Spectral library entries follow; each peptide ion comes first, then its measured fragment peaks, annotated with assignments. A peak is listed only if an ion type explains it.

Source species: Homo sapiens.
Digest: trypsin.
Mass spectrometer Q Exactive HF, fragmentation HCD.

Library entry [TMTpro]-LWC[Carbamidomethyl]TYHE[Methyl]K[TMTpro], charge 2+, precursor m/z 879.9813
110.07(9%) immonium H; 305.21(50%) whole tag; 390.30(42%) a1; 418.30(100%) b1; 451.32(16%) y1; 576.37(15%) y2-H2O; 594.38(62%) y2; 604.38(28%) b2;
731.44(72%) y3; 736.41(8%) a3; 764.41(26%) b3; 837.46(5%) a4; 847.45(9%) b4-H2O; 865.46(26%) b4; 870.98(6%) p-H2O^2+; 894.50(27%) y4;
995.54(16%) y5; 1000.53(16%) a5; 1010.52(11%) b5-H2O; 1028.52(29%) b5; 1137.59(15%) a6; 1155.58(22%) y6; 1165.58(24%) b6; 1341.66(31%) y7
Estimated confidence: 0.90

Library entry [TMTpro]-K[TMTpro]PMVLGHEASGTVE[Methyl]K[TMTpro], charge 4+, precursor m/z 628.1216
102.06(3%) immonium E; 110.07(84%) immonium H; 167.09(8%) internal-GH-CO; 195.09(4%) internal-GH; 229.10(2%) internal-PM; 239.11(2%) internal-HE-CO; 267.11(4%) internal-HE; 288.69(5%) y2-H2O^2+;
305.21(12%) whole tag; 308.17(2%) internal-LGH; 324.13(4%) internal-GHE; 328.17(2%) internal-PMV; 369.26(21%) b1^2+; 451.32(51%) y1; 457.95(21%) b7^3+; 483.31(14%) b3^2+;
500.97(48%) b8^3+; 524.65(19%) b9^3+; 532.84(30%) b4^2+; 553.66(8%) b10^3+; 572.66(7%) b11^3+; 576.37(5%) y2-H2O; 589.39(24%) b5^2+; 594.38(68%) y2;
606.35(4%) b12^3+; 617.90(100%) b6^2+; 686.43(11%) b7^2+; 693.45(22%) y3; 737.52(8%) b1; 750.95(7%) b8^2+; 786.47(5%) b9^2+; 794.50(9%) y4;
851.52(14%) y5; 900.01(4%) b12-H2O^2+; 920.54(3%) y6-H2O; 938.55(14%) y6; 991.58(3%) y7-H2O; 1009.59(11%) y7; 1138.63(2%) y8; 1234.78(2%) b6
Estimated confidence: 0.90

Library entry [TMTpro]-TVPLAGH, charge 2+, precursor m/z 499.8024
110.07(66%) immonium H; 138.07(2%) y1-H2O; 156.08(100%) y1; 183.15(4%) internal-PL-CO; 195.09(14%) y2-H2O; 211.14(3%) internal-PL; 213.10(51%) y2; 266.12(2%) y3-H2O;
282.18(3%) internal-PLA; 284.14(18%) y3; 305.21(7%) whole tag; 339.20(2%) internal-PLAG; 378.27(3%) a1; 397.22(2%) y4; 406.26(34%) b1; 477.34(8%) a2;
487.32(12%) b2-H2O; 494.27(18%) y5; 505.33(74%) b2; 593.34(2%) y6; 602.39(5%) b3; 687.47(10%) a4; 715.47(20%) b4; 758.51(2%) a5;
786.51(11%) b5; 843.53(9%) b6
Estimated confidence: 0.99

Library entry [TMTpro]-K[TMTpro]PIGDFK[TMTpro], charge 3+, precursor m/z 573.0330
120.08(100%) immonium F; 305.21(73%) whole tag; 369.26(48%) b1^2+; 451.32(60%) y1; 560.36(17%) b5^2+; 598.39(42%) y2; 713.41(6%) y3; 737.52(17%) b1;
770.44(20%) y4; 980.58(78%) y6; 1119.71(5%) b5
Estimated confidence: 0.95

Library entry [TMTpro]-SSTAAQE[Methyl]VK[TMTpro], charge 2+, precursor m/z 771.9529
101.07(3%) immonium Q; 305.21(39%) whole tag; 343.16(4%) internal-AQE[Methyl]; 364.25(7%) a1; 392.25(34%) b1; 451.29(3%) a2; 451.32(100%) y1; 461.27(4%) b2-H2O;
479.28(20%) b2; 550.39(37%) y2; 552.33(8%) a3; 562.32(7%) b3-H2O; 580.33(30%) b3; 633.35(9%) b4-H2O; 651.36(57%) b4; 675.43(8%) y3-H2O;
693.45(34%) y3; 694.40(4%) a5; 722.40(56%) b5; 762.95(6%) p-H2O^2+; 804.48(10%) y4-NH3; 821.51(19%) y4; 822.47(10%) a6; 850.46(74%) b6;
892.54(22%) y5; 963.58(13%) y6; 965.52(7%) a7; 975.51(3%) b7-H2O; 993.52(60%) b7; 1092.59(37%) b8
Estimated confidence: 0.90

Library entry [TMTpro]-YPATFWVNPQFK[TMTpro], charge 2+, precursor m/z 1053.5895
120.08(2%) immonium F; 159.09(5%) immonium W; 169.10(2%) internal-PA; 226.12(4%) internal-PQ; 252.13(3%) internal-PAT-H2O; 270.14(4%) internal-PAT; 305.21(24%) whole tag; 334.16(3%) internal-FW;
340.16(2%) internal-NPQ; 373.19(2%) internal-PQF; 400.20(2%) internal-WVN; 417.21(4%) internal-PATF; 435.20(1%) internal-TFW; 440.28(40%) a1; 451.32(31%) y1; 468.28(100%) b1;
565.33(2%) b2; 598.39(26%) y2; 603.29(6%) internal-PATFW; 608.37(4%) a3; 636.37(13%) b3; 702.36(6%) internal-PATFWV; 709.42(6%) y3-NH3; 719.41(4%) b4-H2O;
726.45(5%) y3; 737.42(14%) b4; 805.49(2%) y4-H2O; 823.50(83%) y4; 856.49(5%) a5; 866.48(6%) b5-H2O; 884.49(18%) b5; 920.52(4%) y5-NH3;
937.55(28%) y5; 1036.61(10%) y6; 1042.57(7%) a6; 1045.08(2%) p-NH3^2+; 1070.57(14%) b6; 1141.64(2%) a7; 1169.63(10%) b7; 1222.69(6%) y7;
1255.68(2%) a8; 1283.68(11%) b8; 1369.76(2%) y8; 1470.82(1%) y9; 1621.87(2%) y11-NH3; 1638.90(7%) y11
Estimated confidence: 0.99